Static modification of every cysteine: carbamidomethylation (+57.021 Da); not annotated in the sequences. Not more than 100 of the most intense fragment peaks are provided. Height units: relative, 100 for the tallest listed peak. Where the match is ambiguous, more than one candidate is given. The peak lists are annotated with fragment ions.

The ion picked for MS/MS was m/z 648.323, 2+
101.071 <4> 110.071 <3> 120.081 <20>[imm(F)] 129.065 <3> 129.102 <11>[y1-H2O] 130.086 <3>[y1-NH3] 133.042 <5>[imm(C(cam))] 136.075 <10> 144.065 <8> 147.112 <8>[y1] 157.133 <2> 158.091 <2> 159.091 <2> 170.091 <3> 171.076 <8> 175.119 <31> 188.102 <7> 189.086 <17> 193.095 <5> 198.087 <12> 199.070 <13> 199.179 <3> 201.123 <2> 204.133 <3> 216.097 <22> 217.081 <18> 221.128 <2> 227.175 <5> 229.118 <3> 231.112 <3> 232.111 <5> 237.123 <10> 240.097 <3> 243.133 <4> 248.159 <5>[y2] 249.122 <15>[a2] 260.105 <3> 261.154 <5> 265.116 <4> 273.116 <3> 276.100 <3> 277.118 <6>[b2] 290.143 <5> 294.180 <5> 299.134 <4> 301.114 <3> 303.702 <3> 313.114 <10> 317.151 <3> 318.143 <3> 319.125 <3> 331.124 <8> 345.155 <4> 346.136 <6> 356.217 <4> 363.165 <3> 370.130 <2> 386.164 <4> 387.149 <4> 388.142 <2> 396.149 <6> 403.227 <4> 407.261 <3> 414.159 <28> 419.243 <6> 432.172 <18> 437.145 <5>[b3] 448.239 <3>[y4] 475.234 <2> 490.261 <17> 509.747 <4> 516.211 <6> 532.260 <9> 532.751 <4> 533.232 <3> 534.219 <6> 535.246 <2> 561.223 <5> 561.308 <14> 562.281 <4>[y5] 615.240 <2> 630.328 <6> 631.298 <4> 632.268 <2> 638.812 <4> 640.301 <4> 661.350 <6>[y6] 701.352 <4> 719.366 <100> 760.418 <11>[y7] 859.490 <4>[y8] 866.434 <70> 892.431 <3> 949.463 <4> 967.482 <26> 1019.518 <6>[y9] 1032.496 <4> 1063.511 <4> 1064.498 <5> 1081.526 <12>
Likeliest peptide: FECVVVNAETK
ID confidence: 90%
Modifications: only the fixed ones
Share of listed intensity explained: 14%
Bond coverage: 8 of 10
Protein: Carbon catabolite repressor protein 4 homolog 1 (CCR4-1, Q8W0Z9)
Protein's organism: Arabidopsis thaliana
Further peaks fit a co-eluting peptide: DTNTFASASLDR [z=2] - y1 175.119, b2 217.081, y2 290.143, b3 331.124, y3 403.227, b4 432.172, y4 490.261, y7 719.366, y8 866.434, y9 967.482, y10 1081.526

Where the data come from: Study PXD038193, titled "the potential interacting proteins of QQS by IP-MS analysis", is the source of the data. This one is from Arabidopsis thaliana. The sample: material: anthers; time: flower stage 12-15; genotype: QQS overexpression (35S:QQS-Flag); extract: anti-FLAG immunoprecipitation. The digesting enzyme was trypsin. For these measurements the instrument was LTQ and fragmentation was done by HCD.